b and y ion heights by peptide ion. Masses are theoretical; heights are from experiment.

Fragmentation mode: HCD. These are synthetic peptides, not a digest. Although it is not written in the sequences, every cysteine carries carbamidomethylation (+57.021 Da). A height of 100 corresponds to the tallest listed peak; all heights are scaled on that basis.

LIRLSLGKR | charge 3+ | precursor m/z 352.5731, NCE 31
175.119 -> 22.0 [y1] / 180.621 -> 3.0 [y3 2+] / 192.142 -> 2.0 [b3 2+] / 237.163 -> 2.0 [y4 2+] / 292.200 -> 2.0 [b5 2+] / 303.214 -> 3.0 [y2]
360.235 -> 37.0 [y3] / 383.277 -> 7.0 [b3] / 415.272 -> 30.0 [y7 2+] / 471.814 -> 100.0 [y8 2+] / 473.319 -> 10.0 [y4] / 496.361 -> 2.0 [b4]
560.352 -> 6.0 [y5] / 583.393 -> 17.0 [b5] / 673.436 -> 5.0 [y6]

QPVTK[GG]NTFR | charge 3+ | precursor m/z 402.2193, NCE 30
175.119 -> 28.0 [y1] / 212.121 -> 2.0 [y3 2+] / 322.187 -> 50.0 [y2] / 325.187 -> 3.0 [b3] / 390.212 -> 11.0 [y5 2+] / 423.235 -> 58.0 [y3]
440.735 -> 6.0 [y6 2+] / 490.270 -> 2.0 [y7 2+] / 537.278 -> 100.0 [y4] / 779.416 -> 5.0 [y5] / 880.464 -> 5.0 [y6]

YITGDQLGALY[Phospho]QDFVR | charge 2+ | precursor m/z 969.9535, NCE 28
175.119 -> 9.0 [y1] / 274.187 -> 3.0 [y2] / 277.155 -> 20.0 [b2] / 378.202 -> 7.0 [b3] / 421.256 -> 13.0 [y3] / 435.224 -> 1.0 [b4]
536.283 -> 6.0 [y4] / 550.251 -> 6.0 [b5] / 631.302 -> 1.0 [y10 2+] / 664.341 -> 10.0 [y5] / 678.309 -> 12.0 [b6] / 695.332 -> 1.0 [y11 2+]
791.393 -> 8.0 [b7] / 831.880 -> 6.0 [y14 2+] / 848.415 -> 1.0 [b8] / 888.422 -> 1.0 [y15 2+] / 907.371 -> 28.0 [y6] / 919.452 -> 3.0 [b9]
1020.455 -> 29.0 [y7] / 1032.536 -> 1.0 [b10] / 1091.492 -> 24.0 [y8] / 1148.514 -> 100.0 [y9] / 1261.598 -> 28.0 [y10] / 1389.656 -> 2.0 [y11]
1504.683 -> 4.0 [y12] / 1561.705 -> 8.0 [y13] / 1662.752 -> 8.0 [y14]

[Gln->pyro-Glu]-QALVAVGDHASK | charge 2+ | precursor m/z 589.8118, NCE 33
147.113 -> 8.0 [y1] / 183.076 -> 2.0 [b2] / 234.145 -> 9.0 [y2] / 296.160 -> 37.0 [b3] / 305.182 -> 11.0 [y3] / 357.182 -> 6.0 [y7 2+]
392.701 -> 7.0 [y8 2+] / 395.229 -> 100.0 [b4] / 442.241 -> 53.0 [y4] / 466.266 -> 49.0 [b5] / 516.759 -> 2.0 [b11 2+] / 557.268 -> 14.0 [y5]
565.334 -> 2.0 [b6] / 614.289 -> 94.0 [y6] / 713.358 -> 60.0 [y7] / 784.395 -> 100.0 [y8] / 874.442 -> 3.0 [b9] / 883.463 -> 12.0 [y9]
945.479 -> 1.0 [b10] / 1032.511 -> 1.0 [b11]

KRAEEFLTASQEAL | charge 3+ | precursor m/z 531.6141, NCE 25
132.102 -> 33.0 [y1] / 203.139 -> 19.0 [y2] / 332.182 -> 2.0 [y3] / 437.743 -> 2.0 [b7 2+] / 488.267 -> 4.0 [b8 2+] / 523.785 -> 11.0 [b9 2+]
567.301 -> 13.0 [b10 2+] / 614.326 -> 1.0 [b5] / 631.330 -> 38.0 [b11 2+] / 695.852 -> 100.0 [b12 2+] / 731.370 -> 57.0 [b13 2+] / 761.394 -> 1.0 [b6]
874.478 -> 2.0 [b7] / 975.526 -> 1.0 [b8] / 1046.563 -> 2.0 [b9]

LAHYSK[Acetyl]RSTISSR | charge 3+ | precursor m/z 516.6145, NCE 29
185.128 -> 4.9 [b2] / 322.187 -> 16.4 [b3] / 349.183 -> 1.6 [y3] / 462.267 -> 1.6 [y4] / 488.780 -> 3.3 [y8 2+] / 532.296 -> 32.8 [y9 2+]
563.315 -> 1.6 [y5] / 613.828 -> 100.0 [y10 2+] / 650.347 -> 3.3 [y6] / 682.357 -> 50.8 [y11 2+] / 717.876 -> 16.4 [y12 2+]

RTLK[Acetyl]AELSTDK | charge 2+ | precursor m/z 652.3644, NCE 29
147.113 -> 87.0 [y1] / 258.156 -> 2.0 [b2] / 262.140 -> 75.0 [y2] / 306.695 -> 5.0 [b5 2+] / 363.187 -> 52.0 [y3] / 371.216 -> 12.0 [b6 2+]
427.758 -> 8.0 [b7 2+] / 450.219 -> 51.0 [y4] / 471.274 -> 12.0 [b8 2+] / 541.346 -> 28.0 [b4] / 563.304 -> 41.0 [y5] / 579.312 -> 2.0 [b10 2+]
612.383 -> 27.0 [b5] / 692.346 -> 11.0 [y6] / 741.425 -> 99.0 [b6] / 763.383 -> 12.0 [y7] / 854.509 -> 72.0 [b7] / 933.489 -> 5.0 [y8]
941.541 -> 47.0 [b8] / 1042.589 -> 44.0 [b9] / 1046.573 -> 2.0 [y9] / 1147.620 -> 9.0 [y10] / 1157.616 -> 100.0 [b10]

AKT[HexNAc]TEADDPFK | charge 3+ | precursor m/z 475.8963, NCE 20
147.113 -> 6.0 [y1] / 200.139 -> 57.0 [b2] / 391.234 -> 100.0 [y3] / 506.261 -> 22.0 [y4] / 621.288 -> 6.0 [y5] / 692.325 -> 14.0 [y6]
821.368 -> 7.0 [y7] / 922.415 -> 21.0 [y8]